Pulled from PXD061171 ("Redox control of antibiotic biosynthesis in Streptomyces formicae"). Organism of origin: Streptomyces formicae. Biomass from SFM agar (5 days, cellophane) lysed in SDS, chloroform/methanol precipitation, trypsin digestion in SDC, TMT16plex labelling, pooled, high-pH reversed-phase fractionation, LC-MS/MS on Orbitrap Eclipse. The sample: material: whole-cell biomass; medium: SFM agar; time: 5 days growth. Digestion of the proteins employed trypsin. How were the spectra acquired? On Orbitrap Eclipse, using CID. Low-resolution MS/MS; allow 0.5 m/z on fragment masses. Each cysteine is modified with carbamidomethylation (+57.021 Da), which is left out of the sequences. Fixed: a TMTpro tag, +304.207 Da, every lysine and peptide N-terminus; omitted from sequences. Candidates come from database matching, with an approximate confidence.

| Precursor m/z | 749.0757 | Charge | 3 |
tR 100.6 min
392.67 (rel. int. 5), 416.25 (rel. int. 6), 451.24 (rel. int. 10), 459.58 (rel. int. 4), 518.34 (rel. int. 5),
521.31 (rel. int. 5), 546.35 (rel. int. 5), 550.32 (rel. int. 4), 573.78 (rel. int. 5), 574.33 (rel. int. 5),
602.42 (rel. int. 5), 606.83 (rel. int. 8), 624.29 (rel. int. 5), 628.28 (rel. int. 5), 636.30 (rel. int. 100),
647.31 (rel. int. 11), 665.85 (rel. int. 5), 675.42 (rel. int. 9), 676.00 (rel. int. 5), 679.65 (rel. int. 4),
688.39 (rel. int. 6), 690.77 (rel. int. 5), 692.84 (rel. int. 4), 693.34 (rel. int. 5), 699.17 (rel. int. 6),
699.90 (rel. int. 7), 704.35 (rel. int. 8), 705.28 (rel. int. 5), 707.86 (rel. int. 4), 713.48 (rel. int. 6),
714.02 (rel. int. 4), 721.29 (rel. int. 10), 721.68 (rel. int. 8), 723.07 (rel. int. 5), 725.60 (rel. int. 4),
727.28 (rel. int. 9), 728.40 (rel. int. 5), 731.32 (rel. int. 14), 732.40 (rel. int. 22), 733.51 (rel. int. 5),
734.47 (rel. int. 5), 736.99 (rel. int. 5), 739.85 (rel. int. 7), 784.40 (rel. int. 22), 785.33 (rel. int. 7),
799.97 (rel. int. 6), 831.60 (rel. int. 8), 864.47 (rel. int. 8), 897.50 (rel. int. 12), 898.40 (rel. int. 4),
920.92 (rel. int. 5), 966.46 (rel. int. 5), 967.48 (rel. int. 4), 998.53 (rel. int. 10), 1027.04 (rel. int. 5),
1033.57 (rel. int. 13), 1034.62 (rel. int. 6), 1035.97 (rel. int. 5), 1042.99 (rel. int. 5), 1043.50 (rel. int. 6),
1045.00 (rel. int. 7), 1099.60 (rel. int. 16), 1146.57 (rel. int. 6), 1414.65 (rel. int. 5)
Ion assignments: 647.31: y5 | 784.40: y6 | 392.67: y6++ | 897.50: y7 | 998.53: y8 | 1099.60: y9 | 550.32: y9++ | 606.83: y10++ | 1414.65: y12 | 707.86: y12++ | 546.35: b3 | 732.40: b4 | 831.60: b5 | 1033.57: b7 | 1146.57: b8 | 731.32: b11++ | 799.97: b12++ | 864.47: b13++ | 920.92: b14++ | 1035.97: b16++ | 665.85: b10-H2O++ | 733.51: b4 isotope | 785.33: y6 isotope | 898.40: y7 isotope | 1034.62: b7 isotope
Potential peptides:
1. LAGWVSDLTTLHELTER | almost certain, 99%
Modifications: only the fixed ones
Formula: C94[13C]7H162N24[15N]2O31
Theoretical neutral mass: 2244.2075 Da
Mass error: -1.0 ppm
Residues the ladder does not order: L1-G3, S6-D7, T15-E16